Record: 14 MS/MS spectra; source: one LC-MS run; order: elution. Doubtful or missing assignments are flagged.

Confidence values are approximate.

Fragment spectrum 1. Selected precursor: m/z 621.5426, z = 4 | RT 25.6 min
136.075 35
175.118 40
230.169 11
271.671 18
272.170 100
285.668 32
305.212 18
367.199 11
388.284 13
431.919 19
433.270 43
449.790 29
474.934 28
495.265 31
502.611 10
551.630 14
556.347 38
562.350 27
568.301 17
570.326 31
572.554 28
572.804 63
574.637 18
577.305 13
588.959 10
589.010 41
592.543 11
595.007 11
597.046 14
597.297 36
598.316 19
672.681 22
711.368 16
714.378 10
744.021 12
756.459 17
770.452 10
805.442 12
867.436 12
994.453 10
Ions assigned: immonium Y = 136.08 | y1 = 175.12 | y2 = 272.17 | b2 2+ = 285.67 | cleaved tag = 305.21 | b3 2+ = 367.20 | b5 3+ = 431.92 | b1 = 433.27 | b6 3+ = 474.93 | y5-H3PO4 = 495.27 | b8 3+ = 551.63 | internal-K(tmtpro)E = 562.35 | b2 = 570.33 | parent-H3PO4 4+ = 597.05 | parent-H3PO4 4+ isotope = 597.30
Match: (tmtpro)-QHYQK(tmtpro)ETES(ph)APGS(ph)PR
How sure: 70%
Competing matches: (tmtpro)-QHYQK(tmtpro)ET(ph)ESAPGS(ph)PR (prob. 20%); (tmtpro)-QHY(ph)QK(tmtpro)ETESAPGS(ph)PR (prob. 5%)

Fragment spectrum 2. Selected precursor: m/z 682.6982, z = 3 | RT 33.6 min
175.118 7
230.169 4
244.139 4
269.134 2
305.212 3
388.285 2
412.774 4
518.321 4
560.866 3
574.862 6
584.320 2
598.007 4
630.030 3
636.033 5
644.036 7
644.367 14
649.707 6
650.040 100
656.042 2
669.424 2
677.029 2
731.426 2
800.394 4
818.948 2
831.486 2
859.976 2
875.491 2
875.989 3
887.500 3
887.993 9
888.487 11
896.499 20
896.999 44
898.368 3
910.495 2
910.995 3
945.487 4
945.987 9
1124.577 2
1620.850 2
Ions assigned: y1 = 175.12 | y2-H3PO4 = 244.14 | cleaved tag = 305.21 | b2 2+ = 412.77 | b4 2+ = 518.32 | b5 2+ = 574.86 | parent-H3PO4 3+ = 650.04 | parent-NH3 3+ = 677.03 | b8 2+ = 731.43 | y7-H3PO4 = 800.39 | b11-H3PO4 2+ = 887.50 | y7 = 898.37 | y10-H3PO4 = 1124.58
Match: (tmtpro)-SK(tmtpro)PNLPSESRS(ph)R
How sure: 80%
Competing matches: (tmtpro)-SK(tmtpro)PNLPSES(ph)RSR (prob. 20%)

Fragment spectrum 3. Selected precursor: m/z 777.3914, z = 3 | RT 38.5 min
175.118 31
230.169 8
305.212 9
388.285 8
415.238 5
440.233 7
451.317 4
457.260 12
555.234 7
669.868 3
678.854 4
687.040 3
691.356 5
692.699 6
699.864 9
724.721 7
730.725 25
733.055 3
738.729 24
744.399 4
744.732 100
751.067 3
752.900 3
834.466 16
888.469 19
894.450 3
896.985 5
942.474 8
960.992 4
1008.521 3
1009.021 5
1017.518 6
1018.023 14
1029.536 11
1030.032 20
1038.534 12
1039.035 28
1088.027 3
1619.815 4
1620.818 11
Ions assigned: y1 = 175.12 | cleaved tag = 305.21 | y4-H3PO4 = 457.26 | y4 = 555.23 | b9 2+ = 669.87 | y13-H3PO4 2+ = 699.86 | parent-H3PO4 3+ = 744.73 | b4 = 834.47 | b13 2+ = 888.47 | y8-H3PO4 = 894.45 | b16-H3PO4 2+ = 1029.54 | b16-H3PO4 2+ isotope = 1030.03
Match: (ac)-MEVK(tmtpro)PPPGRPQPDS(ph)GRR
How sure: 90%

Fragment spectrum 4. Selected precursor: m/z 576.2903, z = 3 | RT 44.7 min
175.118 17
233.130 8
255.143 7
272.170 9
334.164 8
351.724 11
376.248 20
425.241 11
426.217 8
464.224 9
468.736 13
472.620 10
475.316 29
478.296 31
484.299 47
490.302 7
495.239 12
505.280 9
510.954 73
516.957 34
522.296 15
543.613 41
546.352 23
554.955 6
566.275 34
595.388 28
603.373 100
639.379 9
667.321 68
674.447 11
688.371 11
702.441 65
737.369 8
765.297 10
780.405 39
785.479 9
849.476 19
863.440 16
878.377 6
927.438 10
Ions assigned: y1 = 175.12 | y6-H3PO4 2+ = 334.16 | b1 = 376.25 | y3 = 426.22 | y8-H3PO4 2+ = 464.22 | b2 = 475.32 | y4-H3PO4 = 495.24 | b3 = 546.35 | parent-CH4SO 3+ = 554.96 | y5-H3PO4 = 566.28 | b4 = 603.37 | y6-H3PO4 = 667.32 | a5 = 674.45 | b5 = 702.44 | y6 = 765.30 | y7-H3PO4 = 780.41 | b6-CH4SO = 785.48 | b6 = 849.48 | y7 = 878.38 | y8-H3PO4 = 927.44
Match: (tmtpro)-AVAGVM(ox)ITAS(ph)HNR
How sure: 99%

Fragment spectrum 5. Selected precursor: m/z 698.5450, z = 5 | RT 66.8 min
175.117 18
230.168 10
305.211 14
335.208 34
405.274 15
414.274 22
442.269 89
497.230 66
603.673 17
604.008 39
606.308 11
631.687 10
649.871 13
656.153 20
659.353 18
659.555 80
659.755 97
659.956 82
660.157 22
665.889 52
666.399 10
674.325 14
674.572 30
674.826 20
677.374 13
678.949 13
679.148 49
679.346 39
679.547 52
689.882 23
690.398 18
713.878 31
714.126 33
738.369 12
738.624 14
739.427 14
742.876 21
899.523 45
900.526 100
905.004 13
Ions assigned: y1 = 175.12 | y6 2+ = 335.21 | a1 = 414.27 | b1 = 442.27 | parent-H3PO4 5+ = 678.95 | parent-H3PO4 5+ isotope = 679.15 | parent-H3PO4 5+ 2nd isotope = 679.35 | parent-H3PO4 5+ 3rd isotope = 679.55 | y16-H3PO4 2+ = 739.43 | b11-H3PO4 2+ = 742.88 | y19-H3PO4 2+ = 905.00
Match: (tmtpro)-HPPEQTNGVHT(ph)PPHVASALAGAVS(ph)PGALRR
How sure: 30%
Competing matches: (tmtpro)-HPPEQT(ph)NGVHTPPHVASALAGAVS(ph)PGALRR (prob. 10%); (tmtpro)-HPPEQTNGVHT(ph)PPHVAS(ph)ALAGAVSPGALRR (prob. 10%)

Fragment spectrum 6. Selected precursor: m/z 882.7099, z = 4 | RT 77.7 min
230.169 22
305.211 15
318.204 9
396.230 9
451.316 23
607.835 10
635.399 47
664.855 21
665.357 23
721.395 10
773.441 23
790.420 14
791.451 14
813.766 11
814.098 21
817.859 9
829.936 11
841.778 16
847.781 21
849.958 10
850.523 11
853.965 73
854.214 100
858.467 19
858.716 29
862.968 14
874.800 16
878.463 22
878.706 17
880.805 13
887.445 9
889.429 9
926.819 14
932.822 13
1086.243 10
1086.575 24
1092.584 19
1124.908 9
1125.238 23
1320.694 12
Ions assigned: cleaved tag = 305.21 | y3 2+ = 318.20 | y5-H3PO4 2+ = 396.23 | y1 = 451.32 | b8 2+ = 607.84 | y3 = 635.40 | b9 2+ = 664.86 | b9 2+ isotope = 665.36 | b10 2+ = 721.40 | y5-H3PO4 = 791.45 | b16 3+ = 813.77 | b16 3+ isotope = 814.10 | y5 = 889.43
Match: (tmtpro)-RPEPSTLENITDDK(tmtpro)YATVSS(ph)PSK(tmtpro)
How sure: 80%
Competing matches: (tmtpro)-RPEPSTLENITDDK(tmtpro)YATVS(ph)SPSK(tmtpro) (prob. 5%)

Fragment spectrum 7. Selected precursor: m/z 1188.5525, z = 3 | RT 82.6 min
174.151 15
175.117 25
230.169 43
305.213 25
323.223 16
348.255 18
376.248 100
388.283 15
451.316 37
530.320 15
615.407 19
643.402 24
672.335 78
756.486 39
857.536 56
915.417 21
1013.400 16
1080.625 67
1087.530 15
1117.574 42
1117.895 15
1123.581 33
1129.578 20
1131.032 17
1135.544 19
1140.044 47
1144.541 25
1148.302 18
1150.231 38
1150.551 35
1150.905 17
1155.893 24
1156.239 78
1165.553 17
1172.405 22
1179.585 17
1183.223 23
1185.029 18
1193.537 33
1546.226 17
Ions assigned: y1 = 175.12 | cleaved tag = 305.21 | a1 = 348.26 | b1 = 376.25 | b3 = 530.32 | a4 = 615.41 | b4 = 643.40 | y6 = 672.34 | b5 = 756.49 | b6 = 857.54 | y9-H3PO4 = 915.42 | y9 = 1013.40 | b9-H3PO4 = 1080.63 | y21-H3PO4 2+ = 1144.54 | parent-H3PO4 3+ = 1155.89 | y11-H3PO4 = 1165.55 | y21-NH3 2+ = 1185.03 | y21 2+ = 1193.54
Match: (tmtpro)-APGLITPGS(ph)PPPAQQNQYVHISSS(ph)PQNTGR
How sure: 70%
Competing matches: (tmtpro)-APGLITPGS(ph)PPPAQQNQYVHISS(ph)SPQNTGR (prob. 10%); (tmtpro)-APGLITPGS(ph)PPPAQQNQYVHIS(ph)SSPQNTGR (prob. 10%)

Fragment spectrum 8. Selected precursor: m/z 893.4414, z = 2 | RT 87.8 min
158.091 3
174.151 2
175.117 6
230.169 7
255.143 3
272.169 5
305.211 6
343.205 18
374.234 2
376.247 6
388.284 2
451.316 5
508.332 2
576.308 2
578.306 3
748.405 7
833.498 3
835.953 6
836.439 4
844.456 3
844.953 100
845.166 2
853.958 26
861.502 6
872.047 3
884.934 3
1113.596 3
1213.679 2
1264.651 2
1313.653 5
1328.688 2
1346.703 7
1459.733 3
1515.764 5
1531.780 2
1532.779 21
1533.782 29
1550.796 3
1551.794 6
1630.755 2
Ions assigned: y1-NH3 = 158.09 | y1 = 175.12 | y2-NH3 = 255.14 | y2 = 272.17 | y3 = 343.21 | b1 = 376.25 | b3-H3PO4 = 576.31 | parent-H3PO4 2+ = 844.46 | parent-NH3 2+ = 884.93
Match: (tmtpro)-AMS(ph)LNTLNVDAPR
How sure: 75%
Competing matches: (tmtpro)-AMSLNT(ph)LNVDAPR (prob. 10%)

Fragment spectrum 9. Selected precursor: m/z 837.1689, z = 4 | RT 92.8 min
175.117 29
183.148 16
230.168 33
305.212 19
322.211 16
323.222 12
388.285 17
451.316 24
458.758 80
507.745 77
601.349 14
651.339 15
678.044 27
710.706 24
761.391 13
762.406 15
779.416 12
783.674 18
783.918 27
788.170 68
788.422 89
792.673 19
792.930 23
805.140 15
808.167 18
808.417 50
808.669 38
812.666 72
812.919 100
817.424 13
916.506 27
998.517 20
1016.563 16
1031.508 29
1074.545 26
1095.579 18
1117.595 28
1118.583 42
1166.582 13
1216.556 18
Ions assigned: y1 = 175.12 | cleaved tag = 305.21 | b3-H3PO4 2+ = 322.21 | b6-H3PO4 2+ = 458.76 | b6 2+ = 507.75 | y5 = 651.34 | b13 3+ = 710.71 | parent-H3PO4 4+ = 812.67 | parent-H3PO4 4+ isotope = 812.92 | b6-H3PO4 = 916.51 | b13-H3PO4 2+ = 1016.56 | y17-H3PO4 2+ = 1117.60 | y10-H3PO4 = 1118.58 | y17 2+ = 1166.58 | y10 = 1216.56
Match: (tmtpro)-RIS(ph)SADPDK(tmtpro)LQTEPLSTS(ph)FEISR
How sure: 25%
Competing matches: (tmtpro)-RIS(ph)SADPDK(tmtpro)LQTEPLS(ph)TSFEISR (prob. 15%); (tmtpro)-RIS(ph)SADPDK(tmtpro)LQTEPLST(ph)SFEISR (prob. 5%)

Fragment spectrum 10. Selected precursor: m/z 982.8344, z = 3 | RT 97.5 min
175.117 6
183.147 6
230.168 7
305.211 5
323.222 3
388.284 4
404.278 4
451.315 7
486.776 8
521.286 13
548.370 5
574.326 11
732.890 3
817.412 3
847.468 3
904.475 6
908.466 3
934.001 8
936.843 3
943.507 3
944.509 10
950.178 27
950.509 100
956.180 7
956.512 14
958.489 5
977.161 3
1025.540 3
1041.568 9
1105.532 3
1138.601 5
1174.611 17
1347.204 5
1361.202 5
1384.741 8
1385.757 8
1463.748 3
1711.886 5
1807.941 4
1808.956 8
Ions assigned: y1 = 175.12 | cleaved tag = 305.21 | b5 2+ = 486.78 | b6-H3PO4 2+ = 521.29 | y5 = 574.33 | b11-H3PO4 2+ = 732.89 | y8 = 817.41 | y18 2+ = 904.48 | parent-H3PO4 3+ = 950.18 | parent-NH3 3+ = 977.16 | b6-H3PO4 = 1041.57 | b7-H3PO4 = 1138.60 | y11 = 1174.61 | y13 = 1384.74 | y18 = 1807.94 | y18 isotope = 1808.96
Match: (tmtpro)-RREPES(ph)PPASAPIPLFGADTIGQR
How sure: 90%

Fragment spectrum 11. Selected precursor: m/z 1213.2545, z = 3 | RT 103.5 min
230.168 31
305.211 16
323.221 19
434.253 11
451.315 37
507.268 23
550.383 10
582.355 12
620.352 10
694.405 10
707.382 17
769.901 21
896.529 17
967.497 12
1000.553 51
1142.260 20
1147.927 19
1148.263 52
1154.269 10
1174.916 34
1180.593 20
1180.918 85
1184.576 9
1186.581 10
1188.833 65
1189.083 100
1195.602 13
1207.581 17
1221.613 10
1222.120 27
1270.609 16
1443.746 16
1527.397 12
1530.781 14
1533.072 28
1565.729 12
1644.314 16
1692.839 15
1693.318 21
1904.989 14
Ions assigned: cleaved tag = 305.21 | y1 = 451.32 | b2 = 507.27 | y2 = 550.38 | b3 = 620.35 | b4 = 707.38 | y6 = 896.53 | b7-H3PO4 = 1000.55 | parent-H3PO4 3+ = 1180.59 | parent-NH3 3+ = 1207.58 | y20-H3PO4 2+ = 1221.61 | y20-H3PO4 2+ isotope = 1222.12 | y20 2+ = 1270.61 | y11 = 1443.75 | y12 = 1530.78
Match: (tmtpro)-SDISPLT(ph)PRESS(ph)PLYSPTFSDSTSAVK(tmtpro)
How sure: 60%
Competing matches: (tmtpro)-SDISPLT(ph)PRESSPLYS(ph)PTFSDSTSAVK(tmtpro) (prob. 15%); (tmtpro)-SDISPLT(ph)PRES(ph)SPLYSPTFSDSTSAVK(tmtpro) (prob. 15%)

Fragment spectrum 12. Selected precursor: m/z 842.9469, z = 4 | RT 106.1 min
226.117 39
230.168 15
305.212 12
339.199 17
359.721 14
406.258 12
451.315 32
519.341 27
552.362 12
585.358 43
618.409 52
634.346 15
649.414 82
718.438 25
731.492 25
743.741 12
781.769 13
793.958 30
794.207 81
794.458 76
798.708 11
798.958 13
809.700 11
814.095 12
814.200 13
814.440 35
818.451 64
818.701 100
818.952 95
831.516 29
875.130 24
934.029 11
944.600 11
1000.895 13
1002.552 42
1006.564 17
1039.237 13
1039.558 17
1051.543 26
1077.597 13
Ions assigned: internal-PQ = 226.12 | cleaved tag = 305.21 | internal-PQL = 339.20 | y4-H3PO4 2+ = 359.72 | b1 = 406.26 | y1 = 451.32 | b2 = 519.34 | y2 = 552.36 | y8-H3PO4 2+ = 585.36 | b3 = 618.41 | y8 2+ = 634.35 | y3 = 649.41 | y4-H3PO4 = 718.44 | b4 = 731.49 | b19 3+ = 814.10 | parent-H3PO4 4+ = 818.45 | parent-H3PO4 4+ isotope = 818.70 | parent-H3PO4 4+ 2nd isotope = 818.95 | y5-H3PO4 = 831.52 | b15-H3PO4 2+ = 934.03 | y6-H3PO4 = 944.60 | b16-H3PO4 2+ = 1002.55 | b16 2+ = 1051.54
Match: (tmtpro)-TLVITST(ph)PASPNRELHPQLLS(ph)PTK(tmtpro)
How sure: 30%
Competing matches: (tmtpro)-TLVITSTPAS(ph)PNRELHPQLLS(ph)PTK(tmtpro) (prob. 25%); (tmtpro)-TLVITS(ph)TPASPNRELHPQLLS(ph)PTK(tmtpro) (prob. 25%); (tmtpro)-TLVIT(ph)STPASPNRELHPQLLS(ph)PTK(tmtpro) (prob. 20%)

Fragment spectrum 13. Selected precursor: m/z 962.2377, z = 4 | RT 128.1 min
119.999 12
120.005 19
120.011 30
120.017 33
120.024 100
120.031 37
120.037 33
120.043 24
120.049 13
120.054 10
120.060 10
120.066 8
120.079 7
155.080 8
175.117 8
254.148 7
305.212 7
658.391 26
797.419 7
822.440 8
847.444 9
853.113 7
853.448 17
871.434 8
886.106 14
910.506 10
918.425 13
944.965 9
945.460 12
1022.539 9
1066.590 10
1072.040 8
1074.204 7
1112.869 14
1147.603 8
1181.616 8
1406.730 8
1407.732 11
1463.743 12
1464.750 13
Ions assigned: immonium F = 120.08 | y1 = 175.12 | internal-PGV = 254.15 | cleaved tag = 305.21 | b4-H3PO4 = 658.39 | y7 = 797.42 | b16-H3PO4 2+ = 822.44 | b16 2+ = 871.43 | y8 = 910.51 | b17 2+ = 944.97 | b17 2+ isotope = 945.46 | b20-H3PO4 2+ = 1022.54 | y10 = 1066.59 | y11 = 1181.62 | y13 = 1406.73 | y13 isotope = 1407.73 | y14 = 1463.74 | y14 isotope = 1464.75
Match: (tmtpro)-RAGS(ph)PPGPPGAGGQLGFPGVLQGPQDGVIDLTVGHR
How sure: 90%

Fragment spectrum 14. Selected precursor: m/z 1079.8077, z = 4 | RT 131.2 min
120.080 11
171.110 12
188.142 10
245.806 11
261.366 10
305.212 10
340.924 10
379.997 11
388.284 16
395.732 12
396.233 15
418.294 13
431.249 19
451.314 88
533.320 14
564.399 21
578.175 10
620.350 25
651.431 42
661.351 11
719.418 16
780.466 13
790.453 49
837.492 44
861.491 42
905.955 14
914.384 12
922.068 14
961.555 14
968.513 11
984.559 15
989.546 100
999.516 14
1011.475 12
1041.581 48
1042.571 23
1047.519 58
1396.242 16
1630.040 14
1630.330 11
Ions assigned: immonium F = 120.08 | internal-VA = 171.11 | cleaved tag = 305.21 | b1 = 418.29 | y1 = 451.31 | b2 = 533.32 | y2 = 564.40 | b3 = 620.35 | y3 = 651.43 | b4 = 719.42 | y4 = 780.47 | b5 = 790.45 | y5 = 837.49 | b6 = 861.49 | a7 = 961.56 | y6 = 984.56 | b7 = 989.55 | y7 = 1041.58
Match: (tmtpro)-IDSVAAQPTATS(ph)PVVYTRPAISSFSSSGIGFGESLK(tmtpro)
How sure: 35%
Competing matches: (tmtpro)-IDSVAAQPTATSPVVYTRPAISSFSSS(ph)GIGFGESLK(tmtpro) (prob. 10%); (tmtpro)-IDSVAAQPTATSPVVYTRPAISSFS(ph)SSGIGFGESLK(tmtpro) (prob. 10%); (tmtpro)-IDSVAAQPTATSPVVYTRPAIS(ph)SFSSSGIGFGESLK(tmtpro) (prob. 10%)

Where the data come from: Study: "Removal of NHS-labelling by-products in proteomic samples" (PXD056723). The study's record names Homo sapiens and Bos taurus. Sample details: strain: Expi293; material: cell line tryptic peptides; treatment: pooled quench conditions; extract: phosphopeptide enriched (Zr IMAC); pooled channels: Tris, hydroxylamine, methylamine quench. Proteins were cut into peptides with trypsin. The measurements used Orbitrap Ascend as the mass spectrometer and HCD for fragmentation.